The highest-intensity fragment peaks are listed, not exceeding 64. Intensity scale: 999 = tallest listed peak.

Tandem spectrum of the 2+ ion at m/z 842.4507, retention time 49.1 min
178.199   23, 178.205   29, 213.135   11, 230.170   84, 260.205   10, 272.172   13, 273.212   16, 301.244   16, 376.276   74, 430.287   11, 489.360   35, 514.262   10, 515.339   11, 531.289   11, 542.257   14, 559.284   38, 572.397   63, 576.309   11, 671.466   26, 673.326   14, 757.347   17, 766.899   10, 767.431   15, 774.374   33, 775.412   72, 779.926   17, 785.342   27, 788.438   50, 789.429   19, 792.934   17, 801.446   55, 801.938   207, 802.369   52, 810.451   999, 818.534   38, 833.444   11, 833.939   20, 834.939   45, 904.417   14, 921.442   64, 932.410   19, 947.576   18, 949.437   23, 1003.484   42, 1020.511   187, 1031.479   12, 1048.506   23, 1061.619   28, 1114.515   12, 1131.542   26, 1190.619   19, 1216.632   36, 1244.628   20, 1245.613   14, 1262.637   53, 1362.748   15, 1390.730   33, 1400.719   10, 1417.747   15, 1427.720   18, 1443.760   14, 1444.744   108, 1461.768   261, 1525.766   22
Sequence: RTTAENEFVM[+15.9949]LK[+229.1629]
Confidence: good
Alternatives: none
Formula: C70[13C]4H123N18[15N]O23S | Precursor mass error: +0.2 ppm | Intensity explained: 59% | Bonds covered: 7 of 11 | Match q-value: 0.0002 | Measured neutral mass: 1682.887 Da
Peaks accounted for:
178.199   23 unassigned, 178.205   29 unassigned, 213.135   11 unassigned, 230.170   84 whole tag, 260.205   10 unassigned, 272.172   13 unassigned, 273.212   16 unassigned, 301.244   16 unassigned, 376.276   74 y1+, 430.287   11 unassigned, 489.360   35 y2+, 514.262   10 unassigned, 515.339   11 unassigned, 531.289   11 a5+, 542.257   14 b5-NH3+, 559.284   38 b5+, 572.397   63 y3-CH4SO+, 576.309   11 unassigned, 671.466   26 y4-CH4SO+, 673.326   14 b6+, 757.347   17 unassigned, 766.899   10 unassigned, 767.431   15 unassigned, 774.374   33 a7+, 775.412   72 unassigned, 779.926   17 unassigned, 785.342   27 b7-NH3+, 788.438   50 unassigned, 789.429   19 unassigned, 792.934   17 unassigned, 801.446   55 unassigned, 801.938   207 unassigned, 802.369   52 b7+, 810.451   999 parent-CH4SO++, 818.534   38 y5-CH4SO+, 833.444   11 parent-H2O++, 833.939   20 parent-NH3++, 834.939   45 unassigned, 904.417   14 unassigned, 921.442   64 a8+, 932.410   19 b8-NH3+, 947.576   18 y6-CH4SO+, 949.437   23 b8+, 1003.484   42 unassigned, 1020.511   187 a9+, 1031.479   12 b9-NH3+, 1048.506   23 b9+, 1061.619   28 y7-CH4SO+, 1114.515   12 unassigned, 1131.542   26 b10-CH4SO+, 1190.619   19 unassigned, 1216.632   36 unassigned, 1244.628   20 b11-CH4SO+, 1245.613   14 unassigned, 1262.637   53 unassigned, 1362.748   15 y10-CH4SO+, 1390.730   33 unassigned, 1400.719   10 unassigned, 1417.747   15 unassigned, 1427.720   18 unassigned, 1443.760   14 unassigned, 1444.744   108 unassigned, 1461.768   261 unassigned, 1525.766   22 unassigned

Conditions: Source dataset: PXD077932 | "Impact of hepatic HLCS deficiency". Species: Mus musculus. The sample: run type: fraction series; material: liver; genotype: Hlcs floxed; time: 24 h fasted; tmt mix: eGFP-injected control and iCre-injected Hlcs liver knockout; fraction: 19. Protein digestion was performed with trypsin. Tandem mass spectra were obtained on Orbitrap Fusion Lumos by means of HCD fragmentation.